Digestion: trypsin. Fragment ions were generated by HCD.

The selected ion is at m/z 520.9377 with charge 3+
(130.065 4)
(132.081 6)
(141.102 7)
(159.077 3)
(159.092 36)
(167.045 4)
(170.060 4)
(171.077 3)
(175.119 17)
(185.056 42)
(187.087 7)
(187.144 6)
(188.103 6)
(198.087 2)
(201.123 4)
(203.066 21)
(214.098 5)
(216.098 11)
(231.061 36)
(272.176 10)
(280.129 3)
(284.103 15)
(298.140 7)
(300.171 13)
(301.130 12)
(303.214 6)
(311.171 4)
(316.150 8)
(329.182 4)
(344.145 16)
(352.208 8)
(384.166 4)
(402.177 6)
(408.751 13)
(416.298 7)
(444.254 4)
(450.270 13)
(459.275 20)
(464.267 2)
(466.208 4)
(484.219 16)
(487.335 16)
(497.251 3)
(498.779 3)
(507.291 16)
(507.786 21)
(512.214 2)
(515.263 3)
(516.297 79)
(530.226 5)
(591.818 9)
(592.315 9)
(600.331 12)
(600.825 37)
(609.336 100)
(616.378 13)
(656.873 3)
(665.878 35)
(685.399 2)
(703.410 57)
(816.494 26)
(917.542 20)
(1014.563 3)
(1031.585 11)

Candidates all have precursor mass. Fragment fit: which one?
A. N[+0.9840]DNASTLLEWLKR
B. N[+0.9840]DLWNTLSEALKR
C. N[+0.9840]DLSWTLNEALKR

N[+0.9840]DLWNTLSEALKR, option B. Matched b and y ions stand at 5 for A, 18 for B and 9 for C.

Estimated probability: 99%
Peak assignments: 159.092 Imm-W, 175.119 y1, 188.103 internal NT-CO, 198.087 internal NT-H2O, 201.123 internal LS, 203.066 a2, 216.098 internal NT, 231.061 b2, 272.176 internal LW-CO, 300.171 internal LW, 301.130 internal WN, 303.214 y2, 311.171 internal NTL-H2O, 316.150 a3, 329.182 internal NTL, 344.145 b3, 352.208 y6^2+, 384.166 internal WNT-H2O, 402.177 internal WNT, 408.751 y7^2+, 416.298 y3, 444.254 y11^3+, 450.270 y8-H2O^2+, 459.275 y8^2+, 487.335 y4, 507.291 y9-H2O^2+, 507.786 y9-NH3^2+, 512.214 b4-H2O, 515.263 p-NH3^3+, 516.297 y9^2+, 530.226 b4, 600.331 y10-H2O^2+, 600.825 y10-NH3^2+, 609.336 y10^2+, 616.378 y5, 656.873 y11-H2O^2+, 665.878 y11^2+, 685.399 y6-H2O, 703.410 y6, 816.494 y7, 917.542 y8, 1014.563 y9-NH3, 1031.585 y9